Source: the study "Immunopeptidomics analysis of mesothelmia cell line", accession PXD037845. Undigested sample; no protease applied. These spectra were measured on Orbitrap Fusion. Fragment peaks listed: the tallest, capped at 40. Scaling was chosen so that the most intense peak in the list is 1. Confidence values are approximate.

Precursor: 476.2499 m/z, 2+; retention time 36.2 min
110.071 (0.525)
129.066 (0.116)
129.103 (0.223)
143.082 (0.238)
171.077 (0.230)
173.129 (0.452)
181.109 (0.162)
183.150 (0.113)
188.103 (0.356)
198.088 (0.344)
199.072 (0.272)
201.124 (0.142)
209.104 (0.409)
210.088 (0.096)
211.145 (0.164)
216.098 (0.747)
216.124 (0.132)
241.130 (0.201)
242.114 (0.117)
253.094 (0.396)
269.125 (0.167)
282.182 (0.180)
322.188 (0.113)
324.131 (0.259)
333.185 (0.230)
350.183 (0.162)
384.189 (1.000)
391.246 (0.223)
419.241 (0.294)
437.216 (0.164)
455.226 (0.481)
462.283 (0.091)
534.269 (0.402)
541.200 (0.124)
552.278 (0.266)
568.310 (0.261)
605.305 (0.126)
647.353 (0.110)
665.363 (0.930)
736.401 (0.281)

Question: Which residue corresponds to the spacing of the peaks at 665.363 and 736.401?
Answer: The observed gap, 71.038, agrees with the residue mass of alanine (A), 71.037.

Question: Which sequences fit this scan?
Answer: NTAPLAHDL [very high]

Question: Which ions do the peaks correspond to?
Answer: 455.226 (y4) | 665.363 (y6 +PL) | 333.185 (y6 2+) | 736.401 (y7 +A) | 216.098 (b2 +NT) | 384.189 (b4 +AP) | 568.310 (b6 +LA) | 437.216 (y4-H2O) | 647.353 (y6-H2O) | 198.088 (b2-H2O) | 199.072 (b2-NH3) | 269.125 (b3-H2O) | 188.103 (a2) | 181.109 (int. AH-CO) | 183.150 (int. PL-CO) | 209.104 (int. AH) | 211.145 (int. PL) | 253.094 (int. HD) | 282.182 (int. APL) | 322.188 (int. LAH) | 324.131 (int. AHD) | 419.241 (int. PLAH) | 534.269 (int. PLAHD) | 110.071 (H immonium)

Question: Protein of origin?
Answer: Serine/threonine-protein kinase MRCK beta (CDC42BPB, Q9Y5S2), residues 956 to 964.